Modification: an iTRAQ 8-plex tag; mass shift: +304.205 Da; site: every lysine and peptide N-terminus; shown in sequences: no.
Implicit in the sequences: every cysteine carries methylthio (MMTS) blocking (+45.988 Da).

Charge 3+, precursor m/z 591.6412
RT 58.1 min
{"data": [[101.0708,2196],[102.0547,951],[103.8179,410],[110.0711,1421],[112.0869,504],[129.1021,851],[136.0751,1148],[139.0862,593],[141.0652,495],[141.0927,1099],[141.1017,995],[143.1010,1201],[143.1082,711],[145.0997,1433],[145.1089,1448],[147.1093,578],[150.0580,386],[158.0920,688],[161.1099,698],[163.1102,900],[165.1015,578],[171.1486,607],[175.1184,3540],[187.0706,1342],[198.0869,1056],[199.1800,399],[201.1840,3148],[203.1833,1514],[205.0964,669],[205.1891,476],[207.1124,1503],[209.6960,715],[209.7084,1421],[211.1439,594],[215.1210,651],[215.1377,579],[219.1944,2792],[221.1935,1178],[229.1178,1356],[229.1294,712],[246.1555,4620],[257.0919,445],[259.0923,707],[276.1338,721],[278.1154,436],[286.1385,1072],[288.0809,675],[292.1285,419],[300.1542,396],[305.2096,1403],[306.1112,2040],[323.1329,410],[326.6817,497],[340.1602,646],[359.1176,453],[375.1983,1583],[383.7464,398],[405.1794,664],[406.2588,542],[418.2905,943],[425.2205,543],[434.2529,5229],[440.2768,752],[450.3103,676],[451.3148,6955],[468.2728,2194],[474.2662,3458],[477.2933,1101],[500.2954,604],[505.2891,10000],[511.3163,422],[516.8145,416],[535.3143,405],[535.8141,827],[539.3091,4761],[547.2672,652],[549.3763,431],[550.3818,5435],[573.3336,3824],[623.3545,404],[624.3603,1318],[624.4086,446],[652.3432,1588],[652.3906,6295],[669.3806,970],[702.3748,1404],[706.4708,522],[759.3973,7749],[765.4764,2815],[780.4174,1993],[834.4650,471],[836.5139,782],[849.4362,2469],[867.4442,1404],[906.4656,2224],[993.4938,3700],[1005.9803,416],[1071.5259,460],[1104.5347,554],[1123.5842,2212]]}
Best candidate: EAFQSFGEVVEAR
Est. probability: 0.99
Precursor error: -1.7 ppm
Intensity explained: 43%
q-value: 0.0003
Fragment assignments: 101.07 = imm. Q | 102.05 = imm. E | 112.09 = imm. R-NH3 | 158.09 = y(1)-NH3+ | 175.12 = y(1)+ | 229.13 = y(2)-NH3+ | 246.16 = y(2)+ | 286.14 = internal GEV | 292.13 = internal SFG | 300.15 = internal VEA | 305.21 = cleaved tag | 375.20 = y(3)+ | 406.26 = a(1)+ | 434.25 = b(1)+ | 474.27 = y(4)+ | 477.29 = a(2)+ | 505.29 = b(2)+ | 573.33 = y(5)+ | 624.36 = a(3)+ | 702.37 = y(6)+ | 759.40 = y(7)+ | 780.42 = b(4)+ | 849.44 = b(5)-H2O+ | 867.44 = b(5)+ | 906.47 = y(8)+ | 993.49 = y(9)+ | 1104.53 = y(10)-NH3+

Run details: Sample: Triticum aestivum. Conditions of this sample: strain: near-isogenic line pair qDSI.4B.1-8; material: flag leaf; time: 7 days after anthesis; fraction: 8. Proteins were proteolysed with trypsin. Recorded on Q Exactive HF.